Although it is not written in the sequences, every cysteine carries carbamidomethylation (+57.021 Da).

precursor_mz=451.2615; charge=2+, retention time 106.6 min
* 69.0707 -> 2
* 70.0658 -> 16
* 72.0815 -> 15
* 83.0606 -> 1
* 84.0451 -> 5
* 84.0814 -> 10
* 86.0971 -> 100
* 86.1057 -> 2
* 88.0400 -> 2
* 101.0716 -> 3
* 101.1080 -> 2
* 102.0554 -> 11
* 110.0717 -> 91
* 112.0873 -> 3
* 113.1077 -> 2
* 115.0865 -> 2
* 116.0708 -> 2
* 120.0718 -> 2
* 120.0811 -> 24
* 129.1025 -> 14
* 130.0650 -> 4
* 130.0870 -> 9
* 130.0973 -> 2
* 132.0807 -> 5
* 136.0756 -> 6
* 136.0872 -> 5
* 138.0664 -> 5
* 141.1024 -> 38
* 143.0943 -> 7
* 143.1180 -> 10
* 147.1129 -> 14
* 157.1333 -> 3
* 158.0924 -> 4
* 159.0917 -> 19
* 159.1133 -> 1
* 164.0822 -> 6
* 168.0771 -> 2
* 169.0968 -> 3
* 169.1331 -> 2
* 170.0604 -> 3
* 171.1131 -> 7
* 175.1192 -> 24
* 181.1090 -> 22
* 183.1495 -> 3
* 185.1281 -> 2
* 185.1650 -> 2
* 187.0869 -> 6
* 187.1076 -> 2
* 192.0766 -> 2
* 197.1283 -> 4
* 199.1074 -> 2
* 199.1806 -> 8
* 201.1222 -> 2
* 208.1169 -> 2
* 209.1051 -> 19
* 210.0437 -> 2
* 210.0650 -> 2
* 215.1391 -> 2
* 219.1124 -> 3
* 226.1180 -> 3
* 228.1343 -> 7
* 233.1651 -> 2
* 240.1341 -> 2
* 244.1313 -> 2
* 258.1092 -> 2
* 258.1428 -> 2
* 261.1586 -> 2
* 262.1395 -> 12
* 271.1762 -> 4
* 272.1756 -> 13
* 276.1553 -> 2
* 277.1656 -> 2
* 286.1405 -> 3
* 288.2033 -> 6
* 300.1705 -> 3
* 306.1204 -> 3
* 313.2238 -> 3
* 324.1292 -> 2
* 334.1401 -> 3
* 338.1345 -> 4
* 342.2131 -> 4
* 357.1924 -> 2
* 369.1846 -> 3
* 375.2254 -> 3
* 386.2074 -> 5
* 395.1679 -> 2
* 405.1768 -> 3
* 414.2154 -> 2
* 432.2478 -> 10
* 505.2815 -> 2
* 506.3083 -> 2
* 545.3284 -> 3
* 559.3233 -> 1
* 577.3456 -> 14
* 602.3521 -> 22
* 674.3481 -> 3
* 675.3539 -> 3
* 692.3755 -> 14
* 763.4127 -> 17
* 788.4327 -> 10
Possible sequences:
#1 IWGIGLDK: confident
Monoisotopic mass: 900.5069 Da
Bond coverage: 7 of 7
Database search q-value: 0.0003
Residues the ladder does not order: none
Marked peaks:
84.08 K-NH3 immonium
86.10 L/I immonium
88.04 D immonium
101.11 K immonium
129.10 y1-H2O
130.09 y1-NH3
147.11 y1
159.09 W immonium
228.13 internal GIG
244.13 y2-H2O
262.14 y2
272.18 a2
286.14 internal GLD
300.17 b2
357.19 b3
375.23 y3
386.21 y7-NH3++
414.22 internal WGIG
432.25 y4
545.33 y5
602.35 y6
788.43 y7

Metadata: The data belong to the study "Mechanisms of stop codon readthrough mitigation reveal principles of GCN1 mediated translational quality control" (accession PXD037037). Species in the dataset: Caenorhabditis elegans and Homo sapiens. Enzyme used for proteolysis: trypsin. Spectra were recorded on Q Exactive HF using HCD fragmentation.